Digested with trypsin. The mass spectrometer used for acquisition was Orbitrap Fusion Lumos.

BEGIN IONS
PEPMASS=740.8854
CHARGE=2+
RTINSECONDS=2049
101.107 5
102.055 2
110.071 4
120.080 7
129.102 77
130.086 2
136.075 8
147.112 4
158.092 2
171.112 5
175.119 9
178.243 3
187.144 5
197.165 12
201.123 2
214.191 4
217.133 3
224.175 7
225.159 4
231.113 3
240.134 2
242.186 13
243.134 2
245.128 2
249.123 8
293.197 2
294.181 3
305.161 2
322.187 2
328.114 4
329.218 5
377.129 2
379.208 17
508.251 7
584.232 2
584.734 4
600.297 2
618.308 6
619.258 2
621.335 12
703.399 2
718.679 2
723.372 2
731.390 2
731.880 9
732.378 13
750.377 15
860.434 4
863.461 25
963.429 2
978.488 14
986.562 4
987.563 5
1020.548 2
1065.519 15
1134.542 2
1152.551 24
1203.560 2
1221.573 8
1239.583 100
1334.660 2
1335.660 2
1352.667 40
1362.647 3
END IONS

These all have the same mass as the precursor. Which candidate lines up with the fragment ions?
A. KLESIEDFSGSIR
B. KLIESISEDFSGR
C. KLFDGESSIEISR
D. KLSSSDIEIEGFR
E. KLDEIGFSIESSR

Option: D; peptide: KLSSSDIEIEGFR. Looking at matched b and y ions, we get 4 for A, 4 for B, 4 for C, 17 for D and 4 for E.

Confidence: confident
Fragment assignments:
y1	175.119
y2	322.187
y3	379.208
y4	508.251
y5	621.335
y6	750.377
y7	863.461
y8	978.488
y9	1065.519
y10	1152.551
y11	1239.583
y12	1352.667
b2	242.186
b3	329.218
b6	618.308
b7	731.390
b8	860.434
y1-NH3	158.092
y2-NH3	305.161
y10-H2O	1134.542
y11-H2O	1221.573
y12-H2O	1334.660
b2-H2O	224.175
b2-NH3	225.159
b6-H2O	600.297
a1	101.107
a2	214.191
a7	703.399
p-H2O++	731.880
p-NH3++	732.378
internal-LS	201.123
internal-IE	243.134
internal-SSSD	377.129
immonium E	102.055
immonium F	120.080
y12-H2O isotope	1335.660